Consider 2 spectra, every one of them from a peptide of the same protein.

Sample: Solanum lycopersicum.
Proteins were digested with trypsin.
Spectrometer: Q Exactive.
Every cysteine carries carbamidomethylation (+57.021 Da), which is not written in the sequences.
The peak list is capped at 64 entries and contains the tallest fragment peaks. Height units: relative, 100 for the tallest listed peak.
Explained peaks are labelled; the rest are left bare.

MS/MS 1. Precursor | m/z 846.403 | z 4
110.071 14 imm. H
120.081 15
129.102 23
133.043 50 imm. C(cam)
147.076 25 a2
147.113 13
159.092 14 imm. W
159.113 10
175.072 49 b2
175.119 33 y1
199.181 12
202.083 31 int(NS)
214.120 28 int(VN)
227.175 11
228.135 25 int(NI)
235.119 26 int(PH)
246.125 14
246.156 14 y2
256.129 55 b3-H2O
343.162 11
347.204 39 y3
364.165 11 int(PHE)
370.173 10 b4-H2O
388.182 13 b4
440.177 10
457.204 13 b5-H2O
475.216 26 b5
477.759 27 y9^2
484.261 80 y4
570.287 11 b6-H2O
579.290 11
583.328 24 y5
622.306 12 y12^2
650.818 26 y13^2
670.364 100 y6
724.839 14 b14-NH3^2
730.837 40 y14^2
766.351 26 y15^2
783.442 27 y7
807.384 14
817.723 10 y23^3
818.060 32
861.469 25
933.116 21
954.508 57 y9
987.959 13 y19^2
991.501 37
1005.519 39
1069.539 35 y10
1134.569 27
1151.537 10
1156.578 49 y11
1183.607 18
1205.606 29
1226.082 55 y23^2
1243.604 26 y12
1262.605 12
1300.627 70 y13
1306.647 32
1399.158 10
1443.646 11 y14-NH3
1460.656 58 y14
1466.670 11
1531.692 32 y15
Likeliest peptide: SSVNSISWAPHELGLCLACGSSDGNISVHTAR
How sure: 99%

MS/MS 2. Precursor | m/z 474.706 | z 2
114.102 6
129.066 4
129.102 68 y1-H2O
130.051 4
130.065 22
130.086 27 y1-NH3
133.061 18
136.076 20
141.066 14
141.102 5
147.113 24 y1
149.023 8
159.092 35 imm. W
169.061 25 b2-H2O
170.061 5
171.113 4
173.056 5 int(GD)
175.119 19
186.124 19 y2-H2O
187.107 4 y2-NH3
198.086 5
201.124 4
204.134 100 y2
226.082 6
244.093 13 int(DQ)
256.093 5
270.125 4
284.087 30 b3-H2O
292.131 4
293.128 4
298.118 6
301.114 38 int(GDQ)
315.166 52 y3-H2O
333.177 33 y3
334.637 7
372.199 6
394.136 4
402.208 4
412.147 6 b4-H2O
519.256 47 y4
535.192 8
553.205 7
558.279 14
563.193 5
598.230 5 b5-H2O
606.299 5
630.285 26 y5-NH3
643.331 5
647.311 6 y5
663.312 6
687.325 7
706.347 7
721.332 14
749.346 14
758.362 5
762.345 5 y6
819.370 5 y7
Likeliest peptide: EGDQWEGK
How sure: 99%

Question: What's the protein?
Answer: Uncharacterized protein (LOC101265789, A0A3Q7FW84).

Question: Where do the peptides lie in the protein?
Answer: SSVNSISWAPHELGLCLACGSSDGNISVHTAR (104-135), EGDQWEGK (246-253).

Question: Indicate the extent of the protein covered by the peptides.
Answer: 40 of its 302 residues (13%).